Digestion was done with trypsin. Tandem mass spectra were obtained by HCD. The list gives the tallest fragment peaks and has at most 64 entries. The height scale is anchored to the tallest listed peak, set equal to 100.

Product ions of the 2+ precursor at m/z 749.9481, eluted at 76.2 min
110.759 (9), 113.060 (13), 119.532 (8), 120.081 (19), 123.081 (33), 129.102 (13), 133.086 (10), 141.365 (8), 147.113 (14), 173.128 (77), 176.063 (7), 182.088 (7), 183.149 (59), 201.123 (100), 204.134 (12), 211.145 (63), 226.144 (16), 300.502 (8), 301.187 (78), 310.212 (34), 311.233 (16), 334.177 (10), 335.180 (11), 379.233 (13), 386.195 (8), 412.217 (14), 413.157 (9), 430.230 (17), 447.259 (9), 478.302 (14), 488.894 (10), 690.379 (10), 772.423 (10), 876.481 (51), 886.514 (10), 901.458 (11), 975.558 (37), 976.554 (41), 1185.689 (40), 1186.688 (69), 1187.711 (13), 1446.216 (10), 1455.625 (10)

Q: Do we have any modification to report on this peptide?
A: No modification to report.

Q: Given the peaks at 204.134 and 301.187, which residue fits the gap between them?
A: Observed 97.053, residue mass 97.053, matched to proline (P).

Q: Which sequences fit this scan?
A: SLLPLVSVFIEPGK
Confidence in the match: 99%

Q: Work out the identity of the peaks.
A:
120.08 → imm. F
129.10 → y1-H2O+
147.11 → y1+
173.13 → a2+
183.15 → internal LP-CO
201.12 → b2+
204.13 → y2+
211.15 → internal LP
301.19 → y3+
310.21 → internal PLV
334.18 → internal SVF
412.22 → y4-H2O+
430.23 → y4+
447.26 → internal SVFI
690.38 → y6+
772.42 → y7-NH3+
876.48 → y8+
975.56 → y9+
976.55 → y9+ M+1
1185.69 → y11+

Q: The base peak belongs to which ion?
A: m/z 201.123 represents b2+, namely the first 2 residues (SL), charge 1+.

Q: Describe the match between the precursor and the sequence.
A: Theoretical m/z 749.9476; mass error +0.7 ppm.

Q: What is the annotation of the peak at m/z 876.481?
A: The signal at m/z 876.481 is annotated y8+: the last 8 residues (SVFIEPGK), charge 1+.

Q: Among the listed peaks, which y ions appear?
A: y1, y2, y3, y4, y6, y8, y9 and y11.